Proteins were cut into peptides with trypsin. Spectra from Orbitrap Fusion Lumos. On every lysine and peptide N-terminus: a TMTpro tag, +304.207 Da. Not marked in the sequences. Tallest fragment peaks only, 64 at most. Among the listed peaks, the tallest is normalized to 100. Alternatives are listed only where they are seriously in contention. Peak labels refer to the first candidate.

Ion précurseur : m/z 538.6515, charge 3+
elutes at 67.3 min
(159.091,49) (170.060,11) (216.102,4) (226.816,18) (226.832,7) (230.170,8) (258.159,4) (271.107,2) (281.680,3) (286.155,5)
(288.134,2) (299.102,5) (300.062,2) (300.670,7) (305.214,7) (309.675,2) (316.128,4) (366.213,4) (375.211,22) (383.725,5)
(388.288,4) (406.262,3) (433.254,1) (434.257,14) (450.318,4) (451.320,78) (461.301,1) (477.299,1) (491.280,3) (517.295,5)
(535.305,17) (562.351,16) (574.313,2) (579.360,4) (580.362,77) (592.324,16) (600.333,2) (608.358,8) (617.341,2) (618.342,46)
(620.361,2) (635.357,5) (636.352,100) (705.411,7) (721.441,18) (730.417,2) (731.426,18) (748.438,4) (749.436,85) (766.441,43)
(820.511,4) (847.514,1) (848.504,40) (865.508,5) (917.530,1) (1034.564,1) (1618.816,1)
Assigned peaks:
immonium W	159.091
internal-VW-CO	258.159
y2-H2O^2	281.680
internal-VW	286.155
internal-WE-CO	288.134
intact tag	305.214
internal-WE	316.128
y3-NH3^2	375.211
y3^2	383.725
a1	406.262
y4^2	433.254
b1	434.257
y1	451.320
b2-H2O	517.295
b2	535.305
y2-H2O	562.351
y2	580.362
a3	608.358
b3-H2O	618.342
b3	636.352
a4	721.441
b4-H2O	731.426
b4	749.436
y3	766.441
a5	820.511
b5	848.504
y4	865.508
Best candidate: ETTIVWEK (0.99)
Elemental formula: C62[13C]14H122N12[15N]4O21
Monoisotopic mass: 1612.9322 Da
Mass error: +0.3 ppm
Residues the ladder does not order: none